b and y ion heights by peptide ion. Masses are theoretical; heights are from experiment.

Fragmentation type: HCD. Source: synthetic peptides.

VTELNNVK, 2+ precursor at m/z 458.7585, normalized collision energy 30
147.113	7	y1
201.123	38	b2
246.181	6	y2
330.166	2	b3
360.224	10	y3
409.224	7	y7²⁺
474.267	27	y4
587.351	59	y5
671.336	5	b6
716.394	100	y6
817.441	89	y7

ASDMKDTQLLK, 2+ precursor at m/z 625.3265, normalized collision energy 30
147.113	34	y1
159.076	32	b2
274.103	63	b3
405.144	5	b4
423.258	4	y7²⁺
488.778	40	y8²⁺
546.292	63	y9²⁺
589.808	86	y10²⁺
845.509	100	y7
976.550	52	y8
1091.577	68	y9
1178.609	12	y10

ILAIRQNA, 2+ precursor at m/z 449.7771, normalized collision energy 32
227.175	13	b2
298.213	3	b3
332.156	1	y3
488.258	6	y4
601.342	18	y5
672.379	100	y6
785.463	33	y7

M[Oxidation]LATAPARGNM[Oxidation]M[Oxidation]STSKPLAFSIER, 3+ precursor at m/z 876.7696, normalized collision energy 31
175.119	16	y1
261.127	45	b2
304.162	3	y2
332.164	33	b3
433.212	7	b4
466.764	7	y8²⁺
504.278	4	y4
530.811	6	y9²⁺
651.346	6	y5
668.367	2	y12²⁺
722.383	13	y6
741.885	3	y13²⁺
828.440	7	b8
835.467	4	y7
848.894	2	b16²⁺
932.520	100	y8
999.504	15	b10
1060.615	7	y9
1063.016	18	b20²⁺
1098.549	11	y20²⁺
1147.647	10	y10
1149.073	18	y21²⁺
1184.591	18	y22²⁺
1248.695	6	y11
1293.575	2	b12
1335.727	4	y12
1380.607	2	b13

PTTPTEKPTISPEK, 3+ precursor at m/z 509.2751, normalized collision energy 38
147.113	39	y1
187.108	2	y3²⁺
199.108	70	b2
276.155	13	y2
300.155	17	b3
373.208	100	y3
386.216	19	y7²⁺
397.208	2	b4
450.263	6	y8²⁺
460.240	61	y4
498.256	3	b5
565.309	8	y10²⁺
573.324	17	y5
577.309	5	b11²⁺
613.835	37	y11²⁺
627.298	4	b6
664.359	7	y12²⁺
674.372	27	y6
755.393	4	b7
771.425	100	y7
899.520	15	y8
1028.562	10	y9
1129.610	10	y10
1153.610	2	b11
1226.663	8	y11

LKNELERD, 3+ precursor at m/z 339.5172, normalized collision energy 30
134.045	2	y1
242.186	9	b2
266.640	1	y4²⁺
290.146	25	y2
356.229	7	b3
419.188	100	y3
452.230	22	y7²⁺
485.272	9	b4
532.273	21	y4
661.315	14	y5
775.358	33	y6

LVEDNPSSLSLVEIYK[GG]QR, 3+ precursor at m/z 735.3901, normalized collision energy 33
175.119	14	y1
213.160	34	b2
303.178	15	y2
342.202	7	b3
354.693	5	y4²⁺
411.235	4	y5²⁺
457.229	5	b4
545.315	33	y3
571.272	9	b5
708.379	81	y4
755.357	5	b7
817.449	13	y13²⁺
821.463	51	y5
950.505	100	y6
951.496	44	b16²⁺
955.473	7	b9
1042.505	8	b10
1049.574	60	y7
1162.658	24	y8
1249.690	40	y9
1362.774	12	y10
1449.806	8	y11
1536.838	5	y12

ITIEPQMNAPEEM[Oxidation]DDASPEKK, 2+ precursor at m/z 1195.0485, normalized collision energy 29
215.139	14	b2
275.208	9	y2
328.223	3	b3
457.266	14	b4
501.303	25	y4
588.335	9	y5
659.372	12	y6
682.377	3	b6
774.399	11	y7
813.417	6	b7
854.364	4	y15²⁺
889.426	3	y8
918.393	3	y16²⁺
927.460	4	b8
966.919	100	y17²⁺
998.498	11	b9
1031.441	11	y18²⁺
1036.462	4	y9
1087.983	5	y19²⁺
1165.504	4	y10
1391.599	48	y12
1462.637	14	y13
1576.680	12	y14
1707.720	6	y15
1932.831	14	y17

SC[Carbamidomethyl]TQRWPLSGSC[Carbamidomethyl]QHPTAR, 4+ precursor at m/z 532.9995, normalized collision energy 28
175.119	3	y1
248.070	16	b2
291.161	2	y5²⁺
317.142	4	b5²⁺
347.204	2	y3
410.182	7	b6²⁺
435.206	2	y7²⁺
437.547	10	y12³⁺
444.257	32	y4
458.708	8	b7²⁺
478.722	5	y8²⁺
507.233	13	y9²⁺
515.250	4	b8²⁺
550.749	66	y10²⁺
551.607	10	y14³⁺
581.315	9	y5
594.294	21	y15³⁺
607.291	18	y11²⁺
627.976	100	y16³⁺
633.277	12	b5
655.817	31	y12²⁺
681.320	4	y17³⁺
709.374	3	y6
748.857	2	y13²⁺
819.357	11	b6
869.405	2	y7
1013.458	2	y9
1100.490	4	y10

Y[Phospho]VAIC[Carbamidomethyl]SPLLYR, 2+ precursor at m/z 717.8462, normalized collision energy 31
175.119	10	y1
331.205	1	y5²⁺
338.182	9	y2
343.105	60	b2
414.142	48	b3
451.266	4	y3
454.737	5	y7²⁺
511.279	1	y8²⁺
527.227	5	b4
564.350	1	y4
661.403	27	y5
748.435	37	y6
908.466	100	y7
1021.550	41	y8
1092.587	48	y9